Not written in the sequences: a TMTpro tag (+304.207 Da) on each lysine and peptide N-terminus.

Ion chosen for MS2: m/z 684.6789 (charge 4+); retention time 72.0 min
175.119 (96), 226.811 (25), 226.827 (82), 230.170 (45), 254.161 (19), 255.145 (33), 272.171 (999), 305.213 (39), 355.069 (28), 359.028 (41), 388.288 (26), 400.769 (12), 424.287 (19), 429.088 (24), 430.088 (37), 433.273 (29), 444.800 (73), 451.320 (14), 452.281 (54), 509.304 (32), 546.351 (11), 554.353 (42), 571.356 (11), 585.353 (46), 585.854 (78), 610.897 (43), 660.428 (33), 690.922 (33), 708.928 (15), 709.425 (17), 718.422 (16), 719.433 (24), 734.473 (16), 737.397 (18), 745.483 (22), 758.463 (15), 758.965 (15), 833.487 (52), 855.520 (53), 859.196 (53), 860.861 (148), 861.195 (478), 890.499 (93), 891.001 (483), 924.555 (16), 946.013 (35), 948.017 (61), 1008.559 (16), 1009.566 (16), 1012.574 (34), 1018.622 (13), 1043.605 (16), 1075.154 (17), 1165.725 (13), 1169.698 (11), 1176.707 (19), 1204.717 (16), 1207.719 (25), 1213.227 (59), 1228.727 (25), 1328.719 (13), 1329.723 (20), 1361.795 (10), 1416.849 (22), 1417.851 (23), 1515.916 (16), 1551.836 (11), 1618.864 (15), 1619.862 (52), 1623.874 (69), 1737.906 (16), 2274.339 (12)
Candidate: QLEKIVGLQTEAPLKR (0.90)
Formula: C105[13C]21H218N26[15N]6O33
Monoisotopic mass: 2734.6891 Da
Mass error: -0.9 ppm
Matched intensity: 13%
Bonds covered: 8 of 15
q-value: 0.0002
Precursor neutral mass: 2734.686 Da
Stretches of unproven order: E3-K4, G7-L8, Q9-E11, A12-K15
Peak annotations:
y1	175.119
y5++	444.800
y10	1416.849
y10++	708.928
y11	1515.916
y11++	758.463
b1	433.273
b2	546.351
b4++	554.353
b5++	610.897
b6++	660.428
b8++	745.483
b11++	924.555
y4-NH3++	400.769
y8-H2O	1228.727
intact tag	305.213
y10++ isotope	709.425
y11++ isotope	758.965
y10 isotope	1417.851

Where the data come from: The proteins underwent trypsin digestion. Instrument used: Orbitrap Fusion Lumos.